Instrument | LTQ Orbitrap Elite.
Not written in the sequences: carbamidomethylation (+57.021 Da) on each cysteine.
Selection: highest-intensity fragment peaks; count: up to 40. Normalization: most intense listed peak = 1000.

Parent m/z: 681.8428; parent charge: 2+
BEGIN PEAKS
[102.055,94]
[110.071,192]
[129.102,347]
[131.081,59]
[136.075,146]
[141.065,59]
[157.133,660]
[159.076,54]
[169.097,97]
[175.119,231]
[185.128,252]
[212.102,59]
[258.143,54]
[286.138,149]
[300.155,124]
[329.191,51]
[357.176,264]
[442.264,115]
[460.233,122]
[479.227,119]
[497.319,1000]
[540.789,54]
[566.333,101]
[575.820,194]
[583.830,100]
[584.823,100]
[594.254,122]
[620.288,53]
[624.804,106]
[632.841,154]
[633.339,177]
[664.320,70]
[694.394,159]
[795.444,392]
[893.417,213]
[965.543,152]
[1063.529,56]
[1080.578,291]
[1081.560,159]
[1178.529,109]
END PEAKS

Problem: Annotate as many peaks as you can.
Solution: {"a2": 157.133, "y1": 175.119, "b2": 185.128, "internal IDG": 286.138, "b3": 300.155, "b4": 357.176, "y4": 497.319, "y10-H3PO4 2+": 540.789, "y5-H3PO4": 566.333, "y5": 664.320, "y6-H3PO4": 694.394, "y7-H3PO4": 795.444, "y7": 893.417, "y9-H3PO4": 965.543, "y9": 1063.529, "y10-H3PO4": 1080.578}

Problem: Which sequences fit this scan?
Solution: AIDGLTQS(+79.97)PPKR - confident

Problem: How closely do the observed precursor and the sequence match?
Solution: Compared with the calculated m/z (681.8425), the error amounts to +0.5 ppm.

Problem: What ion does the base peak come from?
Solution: You are looking at y4 at m/z 497.319, which corresponds to the last 4 residues (PPKR), charge 1+.